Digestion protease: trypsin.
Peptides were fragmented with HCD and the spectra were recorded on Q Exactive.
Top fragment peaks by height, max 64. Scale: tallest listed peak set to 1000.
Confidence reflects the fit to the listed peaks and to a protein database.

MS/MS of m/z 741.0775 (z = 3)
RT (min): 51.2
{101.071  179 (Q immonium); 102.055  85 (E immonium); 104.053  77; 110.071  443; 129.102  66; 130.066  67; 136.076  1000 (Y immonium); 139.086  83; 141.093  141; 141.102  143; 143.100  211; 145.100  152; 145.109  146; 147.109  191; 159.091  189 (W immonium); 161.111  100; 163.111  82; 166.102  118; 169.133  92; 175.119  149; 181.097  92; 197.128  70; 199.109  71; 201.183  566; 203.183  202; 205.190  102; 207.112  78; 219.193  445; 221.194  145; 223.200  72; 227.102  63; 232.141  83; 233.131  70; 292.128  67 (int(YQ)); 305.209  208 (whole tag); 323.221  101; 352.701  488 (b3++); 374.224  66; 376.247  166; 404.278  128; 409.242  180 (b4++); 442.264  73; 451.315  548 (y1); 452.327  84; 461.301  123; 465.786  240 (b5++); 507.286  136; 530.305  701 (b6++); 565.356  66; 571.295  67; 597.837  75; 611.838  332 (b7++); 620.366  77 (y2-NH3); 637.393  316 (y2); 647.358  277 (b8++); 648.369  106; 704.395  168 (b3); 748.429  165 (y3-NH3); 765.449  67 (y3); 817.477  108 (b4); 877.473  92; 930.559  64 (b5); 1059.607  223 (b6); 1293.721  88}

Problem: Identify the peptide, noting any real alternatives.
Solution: (itraq8)-RQDIIEYAYQWK(itraq8)
Match probability: 0.99
Runners-up: none close